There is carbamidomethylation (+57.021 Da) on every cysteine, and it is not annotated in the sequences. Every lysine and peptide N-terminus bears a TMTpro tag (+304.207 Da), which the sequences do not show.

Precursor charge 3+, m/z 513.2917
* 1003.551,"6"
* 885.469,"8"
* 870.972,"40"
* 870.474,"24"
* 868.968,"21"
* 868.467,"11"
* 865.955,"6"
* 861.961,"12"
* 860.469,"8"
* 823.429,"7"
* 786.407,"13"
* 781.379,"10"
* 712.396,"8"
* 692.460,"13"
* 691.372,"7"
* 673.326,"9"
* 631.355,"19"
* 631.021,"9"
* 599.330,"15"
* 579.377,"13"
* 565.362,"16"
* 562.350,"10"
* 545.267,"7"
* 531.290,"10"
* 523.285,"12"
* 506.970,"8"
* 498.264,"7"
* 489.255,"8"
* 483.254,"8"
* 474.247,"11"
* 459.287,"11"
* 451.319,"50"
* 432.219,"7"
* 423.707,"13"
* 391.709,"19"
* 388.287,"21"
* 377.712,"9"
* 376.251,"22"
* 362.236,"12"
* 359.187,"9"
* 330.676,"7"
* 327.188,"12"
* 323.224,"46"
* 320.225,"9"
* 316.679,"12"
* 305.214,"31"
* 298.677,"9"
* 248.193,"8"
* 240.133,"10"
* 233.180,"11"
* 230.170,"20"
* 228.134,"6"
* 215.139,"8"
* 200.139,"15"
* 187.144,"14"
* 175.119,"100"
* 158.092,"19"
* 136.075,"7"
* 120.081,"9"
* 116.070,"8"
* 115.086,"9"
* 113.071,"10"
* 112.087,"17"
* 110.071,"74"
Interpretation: AM(ox)HGELQK, probability 0.99
Modifications: oxidation on M2
Formula: C54[13C]14H114N14[15N]4O19S
Calculated monoisotopic mass: 1536.8579 Da
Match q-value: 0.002
Source protein: DNA-dependent protein kinase catalytic subunit (PRKDC, P78527)
Protein positions: 3068-3075
Neutral mass: 1536.853 Da
Stretches of unproven order: none
Labelled peaks: y1+ +K (451.319), y2+ +Q (579.377), y3+ +L (692.460), b1+ +A (376.251), b2+ +M(ox) (523.285), b3++ +H (330.676), b4++ +G (359.187), b5++ +E (423.707), y2-NH3+ (562.350), b2-CH4SO+ (459.287), imm. H (110.071), cleaved tag (305.214)

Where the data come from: Sample organism: Homo sapiens. Digest: trypsin. Recorded with HCD fragmentation (instrument: Orbitrap Exploris 480).